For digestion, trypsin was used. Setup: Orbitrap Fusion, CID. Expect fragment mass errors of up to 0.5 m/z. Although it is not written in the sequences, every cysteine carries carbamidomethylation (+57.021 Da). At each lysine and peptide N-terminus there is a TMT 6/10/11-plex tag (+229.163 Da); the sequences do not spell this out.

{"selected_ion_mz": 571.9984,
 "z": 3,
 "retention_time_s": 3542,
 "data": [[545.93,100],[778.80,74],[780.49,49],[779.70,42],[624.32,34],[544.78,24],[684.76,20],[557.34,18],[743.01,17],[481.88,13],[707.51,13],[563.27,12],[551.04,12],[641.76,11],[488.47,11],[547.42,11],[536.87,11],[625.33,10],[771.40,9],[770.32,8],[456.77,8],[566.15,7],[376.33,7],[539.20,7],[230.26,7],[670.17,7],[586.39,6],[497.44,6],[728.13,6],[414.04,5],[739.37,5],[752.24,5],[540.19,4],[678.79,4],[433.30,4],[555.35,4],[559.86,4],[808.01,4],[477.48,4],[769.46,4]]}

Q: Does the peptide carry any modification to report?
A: No modifications to list.

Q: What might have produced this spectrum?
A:
1. AMGKEDFTK (confidence 0.99)

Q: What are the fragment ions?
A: b6++ at 545.93 | y3+ at 624.32 | y8++ at 707.51 | y7++ at 641.76 | b5++ at 488.47 | b6-H2O++ at 536.87 | y3+ M+1 at 625.33 | precursor-H2O+++ at 566.15 | y1+ at 376.33 | y4+ at 739.37 | y2+ at 477.48

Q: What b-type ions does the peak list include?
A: b5 and b6.

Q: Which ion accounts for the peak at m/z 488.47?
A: m/z 488.47 is labelled b5++, which refers to the first 5 residues (AMGKE), charge 2+.

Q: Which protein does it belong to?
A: Dihydropyrimidinase-related protein 5 (DPYSL5, Q9BPU6), residues 335 to 343.

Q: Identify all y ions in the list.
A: y1, y2, y3, y4, y7 and y8.